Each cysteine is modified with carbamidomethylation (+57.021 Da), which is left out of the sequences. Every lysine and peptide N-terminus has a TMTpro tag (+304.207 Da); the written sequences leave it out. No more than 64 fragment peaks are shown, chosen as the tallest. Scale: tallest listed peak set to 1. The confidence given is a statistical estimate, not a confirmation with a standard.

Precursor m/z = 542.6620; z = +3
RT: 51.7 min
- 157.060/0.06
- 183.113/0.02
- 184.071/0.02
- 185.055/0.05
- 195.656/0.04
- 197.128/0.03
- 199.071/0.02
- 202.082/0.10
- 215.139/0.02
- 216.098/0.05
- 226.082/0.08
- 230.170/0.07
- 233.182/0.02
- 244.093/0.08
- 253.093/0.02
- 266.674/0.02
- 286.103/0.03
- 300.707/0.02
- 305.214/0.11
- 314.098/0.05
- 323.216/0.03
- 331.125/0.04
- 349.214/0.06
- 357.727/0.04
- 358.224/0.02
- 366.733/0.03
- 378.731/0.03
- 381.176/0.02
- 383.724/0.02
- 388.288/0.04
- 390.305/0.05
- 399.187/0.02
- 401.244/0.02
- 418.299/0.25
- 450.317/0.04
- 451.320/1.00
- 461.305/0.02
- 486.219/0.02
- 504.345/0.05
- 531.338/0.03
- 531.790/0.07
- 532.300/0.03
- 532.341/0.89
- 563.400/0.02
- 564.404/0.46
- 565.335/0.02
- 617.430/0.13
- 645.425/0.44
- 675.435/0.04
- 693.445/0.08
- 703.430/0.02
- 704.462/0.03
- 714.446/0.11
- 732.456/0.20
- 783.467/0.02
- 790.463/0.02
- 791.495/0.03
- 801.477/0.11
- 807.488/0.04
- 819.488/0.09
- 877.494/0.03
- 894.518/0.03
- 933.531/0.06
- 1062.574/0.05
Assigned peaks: 451.320 [y1 +K], 564.404 [y2 +L], 693.445 [y3 +E], 807.488 [y4 +N], 894.518 [y5 +S], 418.299 [b1 +L], 532.341 [b2 +N], 645.425 [b3 +L], 732.456 [b4 +S], 819.488 [b5 +S], 933.531 [b6 +N], 1062.574 [b7 +E], 675.435 [y3-H2O], 790.463 [y4-NH3], 877.494 [y5-NH3], 714.446 [b4-H2O], 801.477 [b5-H2O], 390.305 [a1], 504.345 [a2], 617.430 [a3], 704.462 [a4], 791.495 [a5], 184.071 [SN-H2O internal], 202.082 [SN internal], 216.098 [NE-CO internal], 226.082 [NE-H2O internal], 244.093 [NE internal], 331.125 [SNE internal], 305.214 [cleaved tag]
Peptide candidates:
1. LNLSSNELK (confidence 99%)
Mods: only the fixed ones | Error: -0.2 ppm | Bonds covered: 8 of 8 | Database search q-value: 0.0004 | Protein match: Leucine-rich repeat-containing protein 40 (LRRC40, Q9H9A6) | Protein positions: 202-210 | Organism: Homo sapiens | Order taken from the database: none

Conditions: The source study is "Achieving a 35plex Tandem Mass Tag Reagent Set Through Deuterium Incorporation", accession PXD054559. This one is from Homo sapiens. Sample conditions: material: cells. Peptides were generated by digestion with trypsin. The experiment used HCD for fragmentation.